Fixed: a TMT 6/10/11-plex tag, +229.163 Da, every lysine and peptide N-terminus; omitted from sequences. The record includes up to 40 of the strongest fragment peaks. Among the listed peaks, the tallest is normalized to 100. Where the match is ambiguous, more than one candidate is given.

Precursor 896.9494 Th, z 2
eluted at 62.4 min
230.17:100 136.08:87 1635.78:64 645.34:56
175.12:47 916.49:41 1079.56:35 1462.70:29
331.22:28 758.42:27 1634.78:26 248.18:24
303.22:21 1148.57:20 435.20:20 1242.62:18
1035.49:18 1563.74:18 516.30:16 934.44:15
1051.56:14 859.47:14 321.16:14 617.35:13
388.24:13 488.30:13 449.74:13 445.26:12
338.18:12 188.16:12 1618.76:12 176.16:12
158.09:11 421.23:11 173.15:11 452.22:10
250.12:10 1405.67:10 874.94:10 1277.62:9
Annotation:
| m/z | ion |
|---|---|
| 175.12 | y1+ |
| 338.18 | y2+ |
| 452.22 | y3+ |
| 934.44 | y7+ |
| 1035.49 | y8+ |
| 1148.57 | y9+ |
| 1277.62 | y10+ |
| 1405.67 | y12+ |
| 1462.70 | y13+ |
| 331.22 | b1+ |
| 388.24 | b2+ |
| 445.26 | b3+ |
| 516.30 | b4+ |
| 645.34 | b5+ |
| 758.42 | b6+ |
| 859.47 | b7+ |
| 916.49 | b8+ |
| 1079.56 | b9+ |
| 1242.62 | b10+ |
| 158.09 | y1-NH3+ |
| 321.16 | y2-NH3+ |
| 435.20 | y3-NH3+ |
| 303.22 | a1+ |
| 488.30 | a4+ |
| 617.35 | a5+ |
| 1051.56 | a9+ |
| 136.08 | imm Y |
| 230.17 | intact tag |
Possible identities:
1. TGGAEITGYYVNYR: almost certain
Explained intensity: 77%; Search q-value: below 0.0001; Protein match: Myomesin-1 (MYOM1, A0A9L0SLX0); Protein positions: 969-982; Organism: Equus caballus; Precursor neutral mass: 1791.884 Da

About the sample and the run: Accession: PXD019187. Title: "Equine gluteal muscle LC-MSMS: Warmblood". The biological material was derived from Equus caballus. The sample: strain: Warmblood; material: gluteus medius muscle; mixed groups: myofibrillar myopathy and control horses in one TMT10 set; extract: RIPA buffer protein extract, tryptic peptides. Cleavage enzyme: trypsin. Instrument = Q Exactive HF.